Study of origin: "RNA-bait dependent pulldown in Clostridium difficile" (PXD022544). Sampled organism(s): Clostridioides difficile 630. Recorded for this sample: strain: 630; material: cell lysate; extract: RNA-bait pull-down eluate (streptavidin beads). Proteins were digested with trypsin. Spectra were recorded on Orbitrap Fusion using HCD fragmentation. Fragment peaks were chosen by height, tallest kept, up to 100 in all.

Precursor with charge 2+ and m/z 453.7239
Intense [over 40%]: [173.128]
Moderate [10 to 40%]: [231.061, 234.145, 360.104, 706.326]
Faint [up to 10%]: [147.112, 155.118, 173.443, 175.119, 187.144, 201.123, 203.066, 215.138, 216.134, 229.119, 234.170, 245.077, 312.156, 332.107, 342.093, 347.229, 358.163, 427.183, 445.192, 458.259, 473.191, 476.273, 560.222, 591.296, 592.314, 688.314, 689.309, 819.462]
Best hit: SIDDEISK
Estimated confidence: about even
Runners-up: SLDDEISK (about even)
Mass alone cannot separate the I and L versions.
Observed mass: 905.433 Da
Matched peaks (top candidate): y1+ at 147.112 | a2+ at 173.128 | b2+ at 201.123 | internal-DD-CO at 203.066 | y2-H2O+ at 216.134 | internal-ID at 229.119 | internal-DD at 231.061 | y2+ at 234.145 | internal-DE at 245.077 | internal-DDE-H2O at 342.093 | y3+ at 347.229 | internal-DEI at 358.163 | internal-DDE at 360.104 | internal-DEIS at 445.192 | y4-H2O+ at 458.259 | internal-IDDE at 473.191 | y4+ at 476.273 | b5+ at 560.222 | y5+ at 591.296 | y6-H2O+ at 688.314 | y6+ at 706.326